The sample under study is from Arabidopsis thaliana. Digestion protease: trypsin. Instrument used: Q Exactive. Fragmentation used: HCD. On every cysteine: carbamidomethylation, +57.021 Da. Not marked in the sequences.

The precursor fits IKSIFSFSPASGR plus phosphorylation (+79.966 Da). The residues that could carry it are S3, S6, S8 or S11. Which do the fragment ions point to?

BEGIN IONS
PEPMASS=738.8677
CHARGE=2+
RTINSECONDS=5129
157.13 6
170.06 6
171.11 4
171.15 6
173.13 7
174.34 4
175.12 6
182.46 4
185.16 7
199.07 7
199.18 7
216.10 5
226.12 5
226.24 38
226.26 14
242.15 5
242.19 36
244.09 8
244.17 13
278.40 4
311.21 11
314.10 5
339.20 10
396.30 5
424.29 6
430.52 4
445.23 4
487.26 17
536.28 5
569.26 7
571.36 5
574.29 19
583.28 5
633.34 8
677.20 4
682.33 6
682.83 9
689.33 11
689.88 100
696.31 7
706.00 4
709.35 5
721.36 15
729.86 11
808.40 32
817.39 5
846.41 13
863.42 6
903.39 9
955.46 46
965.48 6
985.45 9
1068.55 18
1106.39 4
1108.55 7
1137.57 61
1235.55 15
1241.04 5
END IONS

The peptide is IKS(ph)IFSFSPASGR; the site is S3. Fits S3, not S6: y8 at 808.40, y9 at 955.46 and y10 at 1068.55. Ion(s) y6 at 574.29, y8 at 808.40 and y9 at 955.46: match for S3, no match for S8. S3, not S11, is consistent with y6 at 574.29, y8 at 808.40 and y9 at 955.46.

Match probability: 99%
Assignments: {"689.88": "prec-H3PO4^2", "1137.57": "y11-H3PO4", "955.46": "y9", "242.19": "b2", "808.40": "y8", "574.29": "y6", "1068.55": "y10", "487.26": "y5", "721.36": "y7", "1235.55": "y11", "311.21": "b3-H3PO4", "729.86": "prec-H2O^2", "633.34": "y12-H3PO4^2", "424.29": "b4-H3PO4", "175.12": "y1", "216.10": "ASG internal", "571.36": "b5-H3PO4"}